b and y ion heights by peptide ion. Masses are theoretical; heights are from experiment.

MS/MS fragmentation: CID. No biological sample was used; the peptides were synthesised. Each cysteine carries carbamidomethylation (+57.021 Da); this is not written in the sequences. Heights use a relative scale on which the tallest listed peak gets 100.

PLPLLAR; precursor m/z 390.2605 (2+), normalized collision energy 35
211.1441	33	b2
285.1921	25	y5++
341.7342	1	y6++
359.2401	2	y3
472.3242	2	y4
569.3770	100	y5

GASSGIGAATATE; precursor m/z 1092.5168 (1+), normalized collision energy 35
473.2354	9	b6
530.2569	2	b7
563.2672	4	y6
601.2940	21	b8
620.2886	30	y7
672.3311	47	b9
733.3727	13	y8
773.3788	43	b10
790.3941	40	y9
844.4159	100	b11
877.4261	23	y10
945.4636	68	b12
964.4582	36	y11

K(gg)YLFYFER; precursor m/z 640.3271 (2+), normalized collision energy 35
304.1616	6	y2
406.2085	28	b2
451.2299	27	y3
519.2925	51	b3
553.2713	2	b7++
614.2933	43	y4
666.3610	21	b4
761.3617	75	y5
829.4243	16	b5
874.4457	100	y6
976.4927	6	b6
1037.5090	10	y7
1105.5353	6	b7